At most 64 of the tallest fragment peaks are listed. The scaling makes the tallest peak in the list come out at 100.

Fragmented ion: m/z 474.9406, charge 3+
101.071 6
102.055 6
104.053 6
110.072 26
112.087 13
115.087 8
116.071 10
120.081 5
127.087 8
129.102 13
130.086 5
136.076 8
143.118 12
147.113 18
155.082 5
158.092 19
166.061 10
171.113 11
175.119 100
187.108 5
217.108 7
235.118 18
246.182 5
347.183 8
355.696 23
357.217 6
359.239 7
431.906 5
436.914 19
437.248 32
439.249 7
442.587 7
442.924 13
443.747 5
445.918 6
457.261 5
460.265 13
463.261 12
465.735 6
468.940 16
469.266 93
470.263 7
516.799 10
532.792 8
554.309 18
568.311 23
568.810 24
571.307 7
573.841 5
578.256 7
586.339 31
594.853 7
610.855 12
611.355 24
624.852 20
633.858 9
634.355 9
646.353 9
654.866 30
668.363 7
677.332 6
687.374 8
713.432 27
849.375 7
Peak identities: y1 +R = 175.119; y3 +AL = 359.239; y7 = 713.432; y7(2+) = 357.217; y9(2+) +YR = 516.799; y10(2+) +R = 594.853; y11(3+) +H = 442.587; b2 +PH = 235.118; b5(2+) +RYR = 355.696; b9(2+) = 532.792; b10(2+) +A = 568.311; b11(2+) +L = 624.852; y1-NH3 = 158.092; y10-NH3(2+) = 586.339; y11-NH3(2+) = 654.866; b2-H2O = 217.108; b3-H2O(2+) = 187.108; b5-NH3(2+) = 347.183; parent-H2O(3+) = 468.940; parent-NH3(3+) = 469.266; int. PG-CO = 127.087; int. VA-CO = 143.118; int. PG = 155.082; int. VA = 171.113; imm H = 110.072; imm R-NH3 = 112.087; imm Y = 136.076; b10(2+) M+1 = 568.810
Possible peptides:
#1 PHRYRPGTVALR (0.99)
Elemental formula: C63H103N23O15; Error: -0.3 ppm; Explained intensity: 62%; Precursor neutral mass: 1421.800 Da

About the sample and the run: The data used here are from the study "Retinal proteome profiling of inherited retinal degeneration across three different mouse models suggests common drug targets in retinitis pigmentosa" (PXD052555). The material is from Mus musculus. Experimental condition: material: retina; genotype: wild type; health: healthy; time: postnatal day 38; setting: dark rearing to postnatal day 28, then cyclic light rearing for 9 days; sex: male. The proteins were cleaved with trypsin. Acquisition details: instrument Q Exactive, fragmentation HCD.